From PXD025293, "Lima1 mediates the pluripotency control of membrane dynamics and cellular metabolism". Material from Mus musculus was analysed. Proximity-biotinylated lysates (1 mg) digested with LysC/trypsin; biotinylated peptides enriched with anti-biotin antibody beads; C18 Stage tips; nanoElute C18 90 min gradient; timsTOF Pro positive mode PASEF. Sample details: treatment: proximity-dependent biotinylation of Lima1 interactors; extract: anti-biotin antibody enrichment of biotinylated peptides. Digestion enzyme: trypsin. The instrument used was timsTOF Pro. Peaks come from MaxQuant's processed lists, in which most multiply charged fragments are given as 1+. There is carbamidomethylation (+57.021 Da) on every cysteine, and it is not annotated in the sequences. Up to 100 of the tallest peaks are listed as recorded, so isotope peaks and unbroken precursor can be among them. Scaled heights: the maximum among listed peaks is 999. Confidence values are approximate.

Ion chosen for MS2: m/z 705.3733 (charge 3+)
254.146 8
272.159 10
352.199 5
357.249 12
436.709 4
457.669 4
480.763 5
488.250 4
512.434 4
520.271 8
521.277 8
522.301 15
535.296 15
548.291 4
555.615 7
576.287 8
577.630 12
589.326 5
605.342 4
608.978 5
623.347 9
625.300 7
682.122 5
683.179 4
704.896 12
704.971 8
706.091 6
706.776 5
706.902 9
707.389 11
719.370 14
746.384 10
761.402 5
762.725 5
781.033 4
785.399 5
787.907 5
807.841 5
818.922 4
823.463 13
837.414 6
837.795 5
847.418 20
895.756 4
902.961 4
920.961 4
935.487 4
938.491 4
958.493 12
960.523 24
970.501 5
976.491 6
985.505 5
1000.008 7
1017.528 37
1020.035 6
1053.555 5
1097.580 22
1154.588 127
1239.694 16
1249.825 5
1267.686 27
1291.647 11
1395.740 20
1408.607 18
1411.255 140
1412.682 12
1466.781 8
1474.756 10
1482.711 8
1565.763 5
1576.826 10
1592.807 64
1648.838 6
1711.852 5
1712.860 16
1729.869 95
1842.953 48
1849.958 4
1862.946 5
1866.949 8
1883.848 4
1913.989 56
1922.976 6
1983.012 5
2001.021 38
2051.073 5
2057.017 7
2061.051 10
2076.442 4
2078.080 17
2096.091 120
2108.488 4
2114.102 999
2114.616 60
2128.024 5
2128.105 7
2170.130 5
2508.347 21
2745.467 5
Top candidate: LSAIHTSLHHGIQAQNGTTK
Assignment confidence: secure, 99%
Modifications: none | Chemical formula: C90H148N30O29 | Theoretical neutral mass: 2113.1028 Da | Explained intensity: 64% | Bond coverage: 14 of 19 | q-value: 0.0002 | Taxon: Mus musculus | Specificity: one end was not made by the enzyme | Order not fixed by the main ion series: S7-L8, G11-I12, N16-T18, T19-K20
Fragment ions: b3-H2O (254.146) | b3 (272.159) | internal IHT (352.199) | b9^2 (480.763) | y5 (520.271) | b5 (522.301) | b6-H2O (605.342) | b6 (623.347) | y7 (719.370) | y14^2 (746.384) | y15-H2O^2 (787.907) | b8 (823.463) | y8 (847.418) | b9 (960.523) | y10 (1017.528) | b10 (1097.580) | a12 (1239.694) | b12 (1267.686) | y12 (1291.647) | b13 (1395.740) | b14 (1466.781) | b15-H2O (1576.826) | y15 (1592.807) | y16-H2O (1711.852) | y16 (1729.869) | y17 (1842.953) | b18 (1866.949) | y18 (1913.989) | y19-H2O (1983.012) | y19 (2001.021) | parent (2114.102)